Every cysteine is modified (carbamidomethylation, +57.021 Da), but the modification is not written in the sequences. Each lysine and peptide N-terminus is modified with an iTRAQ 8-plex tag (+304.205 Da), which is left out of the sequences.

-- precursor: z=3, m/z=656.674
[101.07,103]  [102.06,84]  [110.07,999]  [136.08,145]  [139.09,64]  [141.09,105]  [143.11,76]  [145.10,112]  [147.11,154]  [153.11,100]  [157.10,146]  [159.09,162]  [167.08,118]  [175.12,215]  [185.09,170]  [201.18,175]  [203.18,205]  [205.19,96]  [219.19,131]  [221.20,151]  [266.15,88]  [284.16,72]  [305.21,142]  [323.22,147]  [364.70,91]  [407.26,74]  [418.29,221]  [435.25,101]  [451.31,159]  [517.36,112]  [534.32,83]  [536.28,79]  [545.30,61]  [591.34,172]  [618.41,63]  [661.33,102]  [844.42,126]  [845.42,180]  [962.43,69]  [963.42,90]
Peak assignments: y1 +R = 175.12, y6 = 661.33, y8 +WD = 962.43, b1 +L = 418.29, b2 +V = 517.36, b3 +T = 618.41, imm. Q = 101.07, imm. E = 102.06, imm. W = 159.09, whole tag = 305.21
Sequence: LVTM[Oxidation]QIWDTAGQER - very likely, 90%
Mods: oxidation on M4 | Monoisotopic mass: 1967.0089 Da | Share of listed intensity explained: 22% | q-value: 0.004 | Observed mass: 1967.000 Da

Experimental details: Source organism: Capra hircus. Sample details: strain: Anhui white goat; material: ovary; itraq mix: prepubertal and pubertal ovaries. Proteolysis: trypsin. Acquired on Q Exactive HF.